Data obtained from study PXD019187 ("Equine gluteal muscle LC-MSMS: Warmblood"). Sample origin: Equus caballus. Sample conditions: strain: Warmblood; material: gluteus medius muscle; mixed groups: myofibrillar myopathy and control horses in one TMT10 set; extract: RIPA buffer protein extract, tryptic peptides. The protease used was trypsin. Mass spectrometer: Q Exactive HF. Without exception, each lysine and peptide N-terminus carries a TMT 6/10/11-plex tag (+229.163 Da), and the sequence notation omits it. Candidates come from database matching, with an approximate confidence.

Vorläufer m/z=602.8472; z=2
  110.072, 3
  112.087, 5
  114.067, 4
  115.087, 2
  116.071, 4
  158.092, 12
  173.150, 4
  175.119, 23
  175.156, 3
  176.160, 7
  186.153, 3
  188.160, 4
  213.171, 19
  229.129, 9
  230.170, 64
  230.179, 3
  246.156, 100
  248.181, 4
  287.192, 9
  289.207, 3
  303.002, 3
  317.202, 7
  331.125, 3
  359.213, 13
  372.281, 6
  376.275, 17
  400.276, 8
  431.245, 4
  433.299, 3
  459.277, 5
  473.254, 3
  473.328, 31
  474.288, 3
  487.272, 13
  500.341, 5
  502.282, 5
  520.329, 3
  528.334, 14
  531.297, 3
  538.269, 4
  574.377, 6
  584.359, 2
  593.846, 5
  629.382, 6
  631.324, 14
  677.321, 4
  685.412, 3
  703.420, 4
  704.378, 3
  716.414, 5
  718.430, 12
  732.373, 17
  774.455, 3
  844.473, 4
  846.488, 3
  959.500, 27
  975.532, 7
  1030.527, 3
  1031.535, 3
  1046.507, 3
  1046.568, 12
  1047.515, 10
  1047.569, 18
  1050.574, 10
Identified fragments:
| m/z | ion |
|---|---|
| 376.275 | y1 +K |
| 473.328 | y2 +P |
| 574.377 | y3 +T |
| 703.420 | y4 +E |
| 774.455 | y5 +A |
| 317.202 | b1 +S |
| 431.245 | b2 +N |
| 502.282 | b3 +A |
| 631.324 | b4 +E |
| 732.373 | b5 +T |
| 685.412 | y4-H2O |
| 289.207 | a1 |
| 474.288 | a3 |
| 704.378 | a5 |
| 593.846 | prec-H2O 2+ |
| 230.170 | whole tag |
Shortlist: {"SNAETPK": "firm, 99%"}
Chemical formula: C46[13C]8H91N11[15N]2O17
Theoretical neutral mass: 1203.6865 Da
Error: -5.5 ppm
Explained intensity: 30%
Backbone bonds with an ion: 6 of 6
Protein's organism: Equus caballus
Residues whose order the peaks leave open: none